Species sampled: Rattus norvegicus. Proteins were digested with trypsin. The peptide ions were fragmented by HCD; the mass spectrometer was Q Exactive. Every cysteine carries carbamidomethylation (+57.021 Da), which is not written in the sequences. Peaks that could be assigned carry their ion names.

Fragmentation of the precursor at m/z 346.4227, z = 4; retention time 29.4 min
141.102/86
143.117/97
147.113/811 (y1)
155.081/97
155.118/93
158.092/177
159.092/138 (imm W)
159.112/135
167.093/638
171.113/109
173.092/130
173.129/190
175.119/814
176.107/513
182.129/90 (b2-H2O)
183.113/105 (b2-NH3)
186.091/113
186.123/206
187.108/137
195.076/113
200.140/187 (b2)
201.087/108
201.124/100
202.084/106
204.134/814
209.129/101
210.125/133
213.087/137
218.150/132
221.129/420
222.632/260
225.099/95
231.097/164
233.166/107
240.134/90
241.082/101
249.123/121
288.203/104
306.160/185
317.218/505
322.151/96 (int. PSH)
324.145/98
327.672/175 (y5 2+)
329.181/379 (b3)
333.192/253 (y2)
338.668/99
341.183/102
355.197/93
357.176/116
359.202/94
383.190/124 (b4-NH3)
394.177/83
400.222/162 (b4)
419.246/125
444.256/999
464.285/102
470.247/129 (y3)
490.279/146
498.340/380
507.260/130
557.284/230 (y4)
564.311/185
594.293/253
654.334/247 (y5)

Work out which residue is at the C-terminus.
That is lysine (K).

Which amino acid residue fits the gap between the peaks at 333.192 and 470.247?
Difference 137.055, in line with histidine (H) (residue mass 137.059).

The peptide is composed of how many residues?
The peptide is 12 residues long.

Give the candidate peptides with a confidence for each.
* AKEAAEEPSHWK | confident

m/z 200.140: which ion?
m/z 200.140 is b2: the first 2 residues (AK), charge 1+.